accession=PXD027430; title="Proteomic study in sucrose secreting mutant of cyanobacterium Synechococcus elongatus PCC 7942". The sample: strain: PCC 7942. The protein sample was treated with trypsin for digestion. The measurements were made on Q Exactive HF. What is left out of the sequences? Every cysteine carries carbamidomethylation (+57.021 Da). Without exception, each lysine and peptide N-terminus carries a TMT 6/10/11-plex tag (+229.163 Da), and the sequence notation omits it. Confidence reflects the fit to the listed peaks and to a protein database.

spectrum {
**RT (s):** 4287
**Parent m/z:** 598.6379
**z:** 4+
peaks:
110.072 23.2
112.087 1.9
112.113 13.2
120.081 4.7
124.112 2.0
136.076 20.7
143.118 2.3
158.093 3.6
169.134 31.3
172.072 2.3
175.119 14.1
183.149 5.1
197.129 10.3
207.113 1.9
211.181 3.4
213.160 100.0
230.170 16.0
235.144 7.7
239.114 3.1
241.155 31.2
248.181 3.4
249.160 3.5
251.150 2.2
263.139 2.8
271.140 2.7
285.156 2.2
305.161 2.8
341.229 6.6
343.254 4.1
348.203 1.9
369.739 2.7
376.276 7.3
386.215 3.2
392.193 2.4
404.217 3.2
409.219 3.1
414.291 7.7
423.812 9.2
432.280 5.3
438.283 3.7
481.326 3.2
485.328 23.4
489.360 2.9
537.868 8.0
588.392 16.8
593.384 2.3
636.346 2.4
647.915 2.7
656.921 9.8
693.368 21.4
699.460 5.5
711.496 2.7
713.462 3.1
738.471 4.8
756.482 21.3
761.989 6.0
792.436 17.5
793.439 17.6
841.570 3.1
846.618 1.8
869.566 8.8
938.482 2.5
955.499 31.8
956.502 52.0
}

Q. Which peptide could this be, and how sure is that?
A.
1. LAAITGLPLHTLDKIK: 99%

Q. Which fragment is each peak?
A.
- 110.072: imm(H)
- 230.170: tag ion
- 343.254: b1
- 348.203: internal-PLH
- 376.276: y1
- 414.291: b2
- 423.812: y3(2+)
- 438.283: y7(3+)
- 481.326: y4(2+)
- 485.328: b3
- 489.360: y2
- 537.868: y5(2+)
- 588.392: y6(2+)
- 647.915: y7-H2O(2+)
- 656.921: y7(2+)
- 699.460: b5
- 713.462: y8(2+)
- 738.471: b6-H2O
- 756.482: b6
- 761.989: y9(2+)
- 841.570: a7
- 846.618: y3
- 869.566: b7

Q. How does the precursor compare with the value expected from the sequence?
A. The error is -0.4 ppm, given a calculated m/z of 598.6381.